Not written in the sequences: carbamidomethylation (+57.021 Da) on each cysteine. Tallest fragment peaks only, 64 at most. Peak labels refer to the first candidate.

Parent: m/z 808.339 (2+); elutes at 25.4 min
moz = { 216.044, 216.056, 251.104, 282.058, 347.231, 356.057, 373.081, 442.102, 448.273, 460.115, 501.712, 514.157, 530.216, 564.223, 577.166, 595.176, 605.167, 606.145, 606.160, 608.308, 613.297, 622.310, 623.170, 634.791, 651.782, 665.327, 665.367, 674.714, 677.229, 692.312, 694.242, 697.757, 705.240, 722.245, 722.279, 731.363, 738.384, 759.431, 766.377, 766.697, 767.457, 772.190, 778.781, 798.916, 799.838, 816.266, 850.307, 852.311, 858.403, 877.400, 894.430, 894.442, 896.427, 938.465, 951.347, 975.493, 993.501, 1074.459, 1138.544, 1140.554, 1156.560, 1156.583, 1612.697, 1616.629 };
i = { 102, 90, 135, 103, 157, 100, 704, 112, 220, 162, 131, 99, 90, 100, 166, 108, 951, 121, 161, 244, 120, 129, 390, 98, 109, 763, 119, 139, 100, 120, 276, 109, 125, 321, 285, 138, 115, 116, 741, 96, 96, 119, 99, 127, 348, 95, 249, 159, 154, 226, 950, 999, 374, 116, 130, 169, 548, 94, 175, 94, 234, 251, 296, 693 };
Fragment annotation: 216.04 = a1 | 251.10 = int SY | 347.23 = y3 | 373.08 = b2 | 442.10 = b3-H2O | 448.27 = y4 | 460.12 = b3 | 595.18 = a4 | 605.17 = b4-H2O | 608.31 = y5 | 613.30 = y11-H2O^2 | 622.31 = y11^2 | 623.17 = b4 | 665.33 = y6 | 722.25 = b5 | 766.38 = y7 | 799.84 = precursor-NH3^2 | 850.31 = b6 | 877.40 = y8-NH3 | 894.43 = y8 | 951.35 = b7 | 975.49 = y9-H2O | 993.50 = y9 | 1138.54 = y10-H2O | 1156.56 = y10
Proposed peptide: Y(ph)ESYVQTGCTSLK
ID confidence: 99%
Calculated monoisotopic mass: 1614.6637 Da; Explained intensity: 55%; Cleavages seen: 9 of 12

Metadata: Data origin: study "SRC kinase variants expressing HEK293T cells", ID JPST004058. Taxonomy: Homo sapiens. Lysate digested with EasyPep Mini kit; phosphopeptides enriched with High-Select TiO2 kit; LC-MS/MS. Sample conditions: strain: HEK293T; material: cell lysate; extract: TiO2 phosphopeptide enrichment. The protein sample was treated with trypsin for digestion.